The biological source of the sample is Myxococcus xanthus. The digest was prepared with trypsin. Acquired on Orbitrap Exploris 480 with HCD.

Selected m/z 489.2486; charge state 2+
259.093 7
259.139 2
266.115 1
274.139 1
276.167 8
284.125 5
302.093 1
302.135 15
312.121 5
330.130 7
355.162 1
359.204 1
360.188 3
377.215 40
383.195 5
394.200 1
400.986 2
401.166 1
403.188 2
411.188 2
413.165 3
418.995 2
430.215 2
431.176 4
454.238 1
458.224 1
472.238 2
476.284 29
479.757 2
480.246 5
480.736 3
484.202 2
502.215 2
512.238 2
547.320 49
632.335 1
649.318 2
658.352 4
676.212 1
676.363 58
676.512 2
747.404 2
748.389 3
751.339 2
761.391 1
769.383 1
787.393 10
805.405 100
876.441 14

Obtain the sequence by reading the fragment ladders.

Precursor: m/z 489.2486; charge: 2+; neutral mass: 976.483 Da.

y series (read from the C-terminus; start 19.018, water plus a proton):
y2 276.167: +257.149 = a mass that would fit E + K, or R + T
y3 377.215: +101.048 = T
y4 476.284: +99.069 = V
y5 547.320: +71.036 = A
y6 676.363: +129.043 = E
y7 805.405: +129.042 = E
y8 876.441: +71.036 = A
Beyond the last y ion, up to the whole peptide (MH+): 101.05 = T

b ions, from the N-terminus, starting at a proton (1.007):
b? 302.135: +301.128 = a gap, not read here
b? 431.176: +129.041 = E
b? 502.215: +71.039 = A

Result: TAEEAVT<257.149>, incomplete where a mass is shown.

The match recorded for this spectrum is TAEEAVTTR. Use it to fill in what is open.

Gap 257.149 -> TR (257.149)
Whole peptide: calculated 976.483 Da, measured 976.483.

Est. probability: 99%
Interpreted peaks:
* 259.093 = internal-EE
* 259.139 = y2-NH3
* 274.139 = a3
* 276.167 = y2
* 284.125 = b3-H2O
* 302.135 = b3
* 312.121 = internal-AEE-H2O
* 330.130 = internal-AEE
* 359.204 = y3-H2O
* 360.188 = y3-NH3
* 377.215 = y3
* 394.200 = y7-H2O²⁺
* 401.166 = internal-AEEA
* 413.165 = b4-H2O
* 430.215 = y8-NH3²⁺
* 431.176 = b4
* 476.284 = y4
* 480.246 = parent-H2O²⁺
* 480.736 = parent-NH3²⁺
* 484.202 = b5-H2O
* 502.215 = b5
* 547.320 = y5
* 658.352 = y6-H2O
* 676.363 = y6
* 787.393 = y7-H2O
* 805.405 = y7
* 876.441 = y8